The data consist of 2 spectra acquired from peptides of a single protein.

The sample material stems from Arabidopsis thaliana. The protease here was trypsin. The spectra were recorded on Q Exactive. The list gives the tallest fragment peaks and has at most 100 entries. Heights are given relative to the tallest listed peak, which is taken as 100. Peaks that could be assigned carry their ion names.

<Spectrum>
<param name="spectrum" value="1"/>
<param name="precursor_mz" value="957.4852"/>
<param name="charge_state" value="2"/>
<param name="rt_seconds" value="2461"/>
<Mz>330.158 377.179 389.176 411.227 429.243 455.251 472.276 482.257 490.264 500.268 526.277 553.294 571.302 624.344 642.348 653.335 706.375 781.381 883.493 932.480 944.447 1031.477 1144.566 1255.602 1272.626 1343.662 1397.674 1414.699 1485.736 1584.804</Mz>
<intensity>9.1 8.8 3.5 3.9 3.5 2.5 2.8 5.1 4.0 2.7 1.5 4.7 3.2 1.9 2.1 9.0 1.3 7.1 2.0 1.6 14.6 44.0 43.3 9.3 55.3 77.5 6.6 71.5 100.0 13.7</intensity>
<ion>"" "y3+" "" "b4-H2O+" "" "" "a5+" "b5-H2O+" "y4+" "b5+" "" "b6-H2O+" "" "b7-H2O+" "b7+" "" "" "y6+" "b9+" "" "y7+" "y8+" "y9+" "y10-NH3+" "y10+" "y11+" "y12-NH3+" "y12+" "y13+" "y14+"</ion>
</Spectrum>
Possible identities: {"ESLVAAAQLSYQYISDR": "very high, 99%"}

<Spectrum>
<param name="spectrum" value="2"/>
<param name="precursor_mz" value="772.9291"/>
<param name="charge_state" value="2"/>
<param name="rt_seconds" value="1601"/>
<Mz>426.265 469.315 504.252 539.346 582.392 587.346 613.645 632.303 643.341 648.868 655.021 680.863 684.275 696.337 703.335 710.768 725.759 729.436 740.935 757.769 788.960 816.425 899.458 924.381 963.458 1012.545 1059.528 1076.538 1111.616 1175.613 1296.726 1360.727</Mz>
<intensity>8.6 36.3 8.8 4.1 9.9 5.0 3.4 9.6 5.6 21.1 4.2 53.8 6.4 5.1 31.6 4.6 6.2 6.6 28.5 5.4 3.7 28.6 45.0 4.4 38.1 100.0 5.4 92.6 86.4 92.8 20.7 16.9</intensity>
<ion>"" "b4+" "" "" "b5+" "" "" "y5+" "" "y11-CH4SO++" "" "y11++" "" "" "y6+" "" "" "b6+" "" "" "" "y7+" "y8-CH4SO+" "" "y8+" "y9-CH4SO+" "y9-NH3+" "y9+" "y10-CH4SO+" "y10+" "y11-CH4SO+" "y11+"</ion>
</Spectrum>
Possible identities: {"AIK(cam)VIM(ox)LAQEEAR": "high, 90%"}

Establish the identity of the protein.
Chaperone protein ClpC1, chloroplastic (CLPC1, Q9FI56).

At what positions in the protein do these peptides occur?
AIKVIMLAQEEAR (102-114), ESLVAAAQLSYQYISDR (463-479).

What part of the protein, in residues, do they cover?
They cover 3% of the protein, 30 of its 929 residues.